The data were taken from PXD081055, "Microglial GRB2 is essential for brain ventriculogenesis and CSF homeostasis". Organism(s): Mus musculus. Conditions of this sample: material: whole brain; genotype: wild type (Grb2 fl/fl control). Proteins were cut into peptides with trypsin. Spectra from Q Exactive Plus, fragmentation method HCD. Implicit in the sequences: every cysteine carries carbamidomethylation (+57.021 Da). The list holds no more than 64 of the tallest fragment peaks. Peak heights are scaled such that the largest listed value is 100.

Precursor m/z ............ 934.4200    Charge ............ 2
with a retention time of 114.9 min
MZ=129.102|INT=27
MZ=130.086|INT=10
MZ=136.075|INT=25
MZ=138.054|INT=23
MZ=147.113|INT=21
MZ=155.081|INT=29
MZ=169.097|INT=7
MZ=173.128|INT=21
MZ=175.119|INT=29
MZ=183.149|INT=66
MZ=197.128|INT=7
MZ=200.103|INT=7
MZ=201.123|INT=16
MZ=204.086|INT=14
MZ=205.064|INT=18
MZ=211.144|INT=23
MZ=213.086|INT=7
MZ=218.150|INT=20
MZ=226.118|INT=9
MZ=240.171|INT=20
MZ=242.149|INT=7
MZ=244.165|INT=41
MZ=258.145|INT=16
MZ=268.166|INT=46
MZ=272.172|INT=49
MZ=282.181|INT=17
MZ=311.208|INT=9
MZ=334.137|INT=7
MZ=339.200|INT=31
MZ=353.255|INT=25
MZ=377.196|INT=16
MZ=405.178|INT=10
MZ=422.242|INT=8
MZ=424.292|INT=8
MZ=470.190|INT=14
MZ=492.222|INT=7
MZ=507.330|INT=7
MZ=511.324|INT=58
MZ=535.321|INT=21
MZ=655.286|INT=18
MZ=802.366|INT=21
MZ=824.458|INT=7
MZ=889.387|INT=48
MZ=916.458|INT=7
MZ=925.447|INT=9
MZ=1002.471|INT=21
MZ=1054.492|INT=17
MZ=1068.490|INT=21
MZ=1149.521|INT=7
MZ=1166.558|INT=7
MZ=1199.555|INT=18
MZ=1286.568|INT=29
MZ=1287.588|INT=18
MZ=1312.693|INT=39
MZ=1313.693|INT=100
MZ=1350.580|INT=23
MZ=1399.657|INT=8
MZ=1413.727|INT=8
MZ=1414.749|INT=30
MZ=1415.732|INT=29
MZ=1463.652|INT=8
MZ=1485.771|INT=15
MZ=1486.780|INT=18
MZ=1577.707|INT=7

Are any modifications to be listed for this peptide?
Yes. On the peptide: oxidation on M4 and oxidation on M8.

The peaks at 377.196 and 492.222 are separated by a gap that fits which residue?
Difference 115.026, in line with aspartate (D) (residue mass 115.027).

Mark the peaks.
889.387 is y(7), 175.119 is y(1), 136.075 is Y immonium, 1350.580 is y(11), 173.128 is a(2), 1002.471 is y(8), 802.366 is y(6), 655.286 is y(5), 1199.555 is y(10)-CH4SO, 201.123 is b(2), 377.196 is y(3), 258.145 is b(3), 405.178 is b(4), 1463.652 is y(12), 1149.521 is y(9), 492.222 is y(4)

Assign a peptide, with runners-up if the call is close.
TVGM(+15.99)LSNM(+15.99)ISFYDMAR [firm]

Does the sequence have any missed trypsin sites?
It has none.

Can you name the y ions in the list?
y1, y3, y4, y5, y6, y7, y8, y9, y11 and y12.

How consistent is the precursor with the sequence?
m/z (calc) = 934.4230; error = -3.2 ppm.